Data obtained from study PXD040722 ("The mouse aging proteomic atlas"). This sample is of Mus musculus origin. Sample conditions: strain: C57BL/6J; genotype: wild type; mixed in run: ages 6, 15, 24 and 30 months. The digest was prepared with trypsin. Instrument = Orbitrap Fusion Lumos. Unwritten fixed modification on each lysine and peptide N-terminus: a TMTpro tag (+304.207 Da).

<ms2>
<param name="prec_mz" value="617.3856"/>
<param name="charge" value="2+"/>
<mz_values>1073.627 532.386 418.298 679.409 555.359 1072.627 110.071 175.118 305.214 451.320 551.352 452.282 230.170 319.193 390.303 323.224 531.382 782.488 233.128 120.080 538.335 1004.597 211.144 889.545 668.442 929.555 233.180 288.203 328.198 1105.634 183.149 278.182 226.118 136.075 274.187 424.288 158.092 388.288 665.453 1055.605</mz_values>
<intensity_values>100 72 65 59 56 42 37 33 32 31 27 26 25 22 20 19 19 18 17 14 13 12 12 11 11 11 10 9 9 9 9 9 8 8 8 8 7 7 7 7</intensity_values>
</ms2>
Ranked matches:
1. FVQPLLGR	very high, 99%
Modifications: only the fixed ones | Calculated mass: 1232.7566 Da | Error: +0.1 ppm | Matched intensity: 35% | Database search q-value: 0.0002 | Species: Mus musculus | Precursor neutral mass: 1232.757 Da | Order taken from the database: P4-L5, L6-G7
Fragment annotation:
| m/z | ion |
|---|---|
| 175.118 | y1+ |
| 555.359 | y5+ |
| 278.182 | y5++ |
| 782.488 | y7+ |
| 452.282 | b1+ |
| 551.352 | b2+ |
| 679.409 | b3+ |
| 889.545 | b5+ |
| 158.092 | y1-NH3+ |
| 328.198 | y3-NH3+ |
| 538.335 | y5-NH3+ |
| 424.288 | a1+ |
| 120.080 | Imm-F |
| 305.214 | intact tag |